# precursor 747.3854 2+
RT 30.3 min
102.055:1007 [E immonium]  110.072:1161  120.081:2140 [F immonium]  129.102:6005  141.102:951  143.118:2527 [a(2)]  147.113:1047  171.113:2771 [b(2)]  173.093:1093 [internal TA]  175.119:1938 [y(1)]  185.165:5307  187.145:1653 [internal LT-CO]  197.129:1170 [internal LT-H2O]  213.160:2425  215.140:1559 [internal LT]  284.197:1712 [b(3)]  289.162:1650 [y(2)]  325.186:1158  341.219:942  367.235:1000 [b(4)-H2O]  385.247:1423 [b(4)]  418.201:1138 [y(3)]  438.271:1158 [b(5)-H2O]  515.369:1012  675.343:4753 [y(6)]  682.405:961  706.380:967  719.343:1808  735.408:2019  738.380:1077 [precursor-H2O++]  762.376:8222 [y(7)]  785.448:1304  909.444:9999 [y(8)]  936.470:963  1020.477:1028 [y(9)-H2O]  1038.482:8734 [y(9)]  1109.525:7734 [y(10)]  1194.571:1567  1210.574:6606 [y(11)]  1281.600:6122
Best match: GLLTAEFSGTVENR
Estimated probability: 0.99
Calculated mass: 1492.7522 Da
Precursor mass error: +2.7 ppm
Explained intensity: 67%
Cleavages seen: 10 of 13
Species: Methanococcus maripaludis
Measured neutral mass: 1492.756 Da

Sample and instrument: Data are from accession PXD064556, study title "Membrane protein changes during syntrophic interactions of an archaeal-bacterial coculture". Species in the dataset: Nitratidesulfovibrio vulgaris str. Hildenborough and Methanococcus maripaludis S2. The peptides result from digestion with trypsin. The instrument was Orbitrap Exploris 480, and the fragmentation method was HCD.